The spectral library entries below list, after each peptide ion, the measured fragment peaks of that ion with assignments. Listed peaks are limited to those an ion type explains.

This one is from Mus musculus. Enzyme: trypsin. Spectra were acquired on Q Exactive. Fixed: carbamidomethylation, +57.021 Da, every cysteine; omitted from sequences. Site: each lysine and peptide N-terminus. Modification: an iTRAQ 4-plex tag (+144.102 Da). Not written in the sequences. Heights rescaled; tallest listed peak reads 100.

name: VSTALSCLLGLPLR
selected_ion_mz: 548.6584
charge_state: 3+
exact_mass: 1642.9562
mzs: [781.534, 703.414, 685.401, 668.446, 616.379, 555.361, 503.295, 498.339, 485.285, 414.248, 385.255, 368.228, 175.119, 145.108, 133.043]
intensities: [10, 9, 35, 63, 30, 100, 63, 9, 16, 9, 27, 22, 29, 14, 14]
assignment: ["y7", "b6", "b6-18", "y6", "b5", "y5", "b4", "y4", "b4-18", "b3-18", "y3", "y3-17", "y1", "cleaved tag", "immonium C(cam)"]
Probability: 99%